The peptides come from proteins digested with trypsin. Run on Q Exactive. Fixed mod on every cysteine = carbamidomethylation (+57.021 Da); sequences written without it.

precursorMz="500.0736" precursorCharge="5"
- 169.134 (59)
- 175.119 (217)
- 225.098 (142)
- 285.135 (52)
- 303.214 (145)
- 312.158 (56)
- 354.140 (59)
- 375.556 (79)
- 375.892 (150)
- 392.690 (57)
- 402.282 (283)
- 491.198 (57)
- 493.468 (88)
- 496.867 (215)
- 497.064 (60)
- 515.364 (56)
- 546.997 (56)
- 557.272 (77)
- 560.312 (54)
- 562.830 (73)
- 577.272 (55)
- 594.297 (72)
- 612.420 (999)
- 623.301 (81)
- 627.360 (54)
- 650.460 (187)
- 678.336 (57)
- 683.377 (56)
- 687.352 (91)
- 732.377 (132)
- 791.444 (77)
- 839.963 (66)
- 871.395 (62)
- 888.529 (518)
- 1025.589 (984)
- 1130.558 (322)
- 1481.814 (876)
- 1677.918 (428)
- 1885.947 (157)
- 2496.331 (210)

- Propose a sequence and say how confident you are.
  KISHEHSPVDLEVHFEPLVKR
P(correct): 0.99
Close rivals: nothing close

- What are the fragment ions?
  y5+ (612.42); y8+ (1025.59); y12+ (1481.81); y7+ (888.53); y14+ (1677.92); b10+ (1130.56); y3+ (402.28); y1+ (175.12); p+ (2496.33); y2+ (303.21); internal SH (225.10); b6+ (732.38); y9+++ (375.56); b10-NH3++ (557.27); y9++ (562.83); internal SHE (354.14); internal SHEH (491.20); b12-NH3++ (678.34); y4+ (515.36); y10++ (627.36); internal HF (285.14)

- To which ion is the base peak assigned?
  m/z 612.420, ion y5+, the last 5 residues (PLVKR), charge 1+.

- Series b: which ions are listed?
  b6 and b10.

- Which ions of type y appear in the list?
  y1, y2, y3, y4, y5, y7, y8, y9, y10, y12 and y14.

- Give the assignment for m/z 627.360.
  Assignment for m/z 627.360: y10++, i.e. the last 10 residues (EVHFEPLVKR), charge 2+.